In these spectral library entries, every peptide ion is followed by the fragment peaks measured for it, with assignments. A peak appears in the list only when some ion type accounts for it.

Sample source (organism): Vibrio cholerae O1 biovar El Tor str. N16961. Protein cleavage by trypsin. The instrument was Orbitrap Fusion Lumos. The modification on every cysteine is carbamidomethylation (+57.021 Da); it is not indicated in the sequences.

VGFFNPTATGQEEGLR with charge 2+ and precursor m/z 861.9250
    120.081 <37%> (imm F)
    157.097 <2%> (b2)
    171.113 <2%> (int. GL)
    175.119 <5%> (y1)
    177.103 <2%> (int. GF-28)
    181.097 <1%> (int. PT-18)
    199.108 <2%> (int. PT)
    205.097 <2%> (int. GF)
    212.103 <1%> (int. NP)
    252.135 <2%> (int. PTA-18)
    262.119 <9%> (int. FN)
    267.150 <6%> (int. FF-28)
    270.146 <1%> (int. PTA)
    295.144 <4%> (int. FF)
    304.166 <14%> (b3)
    345.226 <9%> (y3)
    352.167 <3%> (int. GFF)
    409.188 <3%> (int. FFN)
    423.240 <5%> (a4)
    451.237 <1%> (b4)
    466.210 <2%> (int. GFFN)
    474.268 <6%> (y4)
    522.260 <1%> (y10-18^2)
    537.283 <2%> (a5)
    548.251 <5%> (b5-17)
    565.278 <3%> (b5)
    570.788 <2%> (y11-18^2)
    579.792 <7%> (y11^2)
    603.311 <3%> (y5)
    731.369 <3%> (y6)
    788.391 <17%> (y7)
    871.426 <1%> (y8-18)
    889.438 <24%> (y8)
    942.466 <1%> (y9-18)
    960.476 <19%> (y9)
    1043.513 <2%> (y10-18)
    1061.524 <16%> (y10)
    1140.564 <9%> (y11-18)
    1158.577 <100%> (y11)
    1254.610 <2%> (y12-18)
    1255.599 <3%> (y12-17)
    1272.621 <22%> (y12)
    1419.690 <5%> (y13)
Confidence in the match: confident

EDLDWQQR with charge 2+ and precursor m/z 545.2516
    102.055 <8%> (a1)
    159.091 <29%> (imm W)
    175.119 <26%> (y1)
    201.123 <12%> (int. DL-28)
    217.082 <10%> (a2)
    227.066 <23%> (b2-18)
    229.119 <13%> (int. DL)
    245.077 <32%> (b2)
    274.117 <5%> (int. DW-28)
    286.151 <9%> (y2-17)
    300.649 <5%> (y4-17^2)
    302.115 <4%> (int. DW)
    303.178 <35%> (y2)
    309.161 <4%> (y4^2)
    315.144 <4%> (int. WQ)
    340.151 <13%> (b3-18)
    358.163 <3%> (b3)
    413.228 <5%> (y3-18)
    414.211 <15%> (y3-17)
    431.237 <61%> (y3)
    455.178 <11%> (b4-18)
    473.189 <3%> (b4)
    600.289 <11%> (y4-17)
    617.316 <99%> (y4)
    641.255 <5%> (b5-18)
    714.329 <5%> (y5-18)
    715.317 <9%> (y5-17)
    732.343 <100%> (y5)
    845.427 <36%> (y6)
    960.456 <10%> (y7)
Confidence in the match: confident

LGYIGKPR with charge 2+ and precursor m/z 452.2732
    112.086 <5%> (imm R-17)
    136.076 <100%> (imm Y)
    143.118 <10%> (a2)
    158.092 <5%> (y1-17)
    171.112 <12%> (b2)
    175.119 <32%> (y1)
    186.123 <9%> (int. GK)
    255.145 <6%> (y2-17)
    272.172 <11%> (y2)
    285.692 <17%> (y5^2)
    334.175 <30%> (b3)
    367.223 <20%> (y6^2)
    395.733 <37%> (y7^2)
    400.263 <10%> (y3)
    457.288 <98%> (y4)
    570.373 <58%> (y5)
    733.431 <16%> (y6)
    790.459 <39%> (y7)
Confidence in the match: confident

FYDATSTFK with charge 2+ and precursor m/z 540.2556
    120.081 <89%> (imm F)
    129.102 <18%> (y1-18)
    130.087 <5%> (y1-17)
    136.076 <63%> (imm Y)
    147.113 <10%> (y1)
    189.087 <3%> (int. TS)
    279.098 <4%> (int. YD)
    283.144 <79%> (a2)
    288.118 <4%> (int. DAT)
    294.181 <10%> (y2)
    311.138 <9%> (b2)
    395.230 <8%> (y3)
    426.165 <7%> (b3)
    482.261 <9%> (y4)
    583.310 <10%> (y5)
    654.346 <22%> (y6)
    751.357 <7%> (y7-18)
    769.372 <100%> (y7)
    932.438 <31%> (y8)
Confidence in the match: confident